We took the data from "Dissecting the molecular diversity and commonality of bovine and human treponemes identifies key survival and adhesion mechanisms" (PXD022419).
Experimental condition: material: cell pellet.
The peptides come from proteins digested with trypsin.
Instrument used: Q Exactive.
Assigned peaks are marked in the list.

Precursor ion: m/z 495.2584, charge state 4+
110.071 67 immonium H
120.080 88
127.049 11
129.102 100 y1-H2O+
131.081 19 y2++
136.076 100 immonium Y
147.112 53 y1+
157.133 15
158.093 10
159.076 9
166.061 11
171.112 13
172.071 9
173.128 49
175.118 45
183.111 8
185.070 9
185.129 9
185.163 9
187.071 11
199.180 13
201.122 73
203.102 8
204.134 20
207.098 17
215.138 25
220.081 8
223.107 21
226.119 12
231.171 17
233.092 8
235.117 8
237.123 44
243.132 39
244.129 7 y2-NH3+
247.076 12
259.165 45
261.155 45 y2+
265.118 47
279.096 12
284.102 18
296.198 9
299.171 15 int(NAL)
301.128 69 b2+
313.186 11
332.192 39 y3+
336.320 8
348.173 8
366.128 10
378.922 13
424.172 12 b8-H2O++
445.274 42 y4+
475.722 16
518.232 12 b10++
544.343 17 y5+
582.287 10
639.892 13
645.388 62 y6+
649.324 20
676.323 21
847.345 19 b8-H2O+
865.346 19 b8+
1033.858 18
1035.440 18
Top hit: YHPHGDASIGNALTVLANK (prob. 99%)
PTMs: none; Backbone bonds with an ion: 9 of 18; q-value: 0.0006; Protein match: Topo IIA-type catalytic domain-containing protein (HMPREF9195_00216, A0AA87NT65)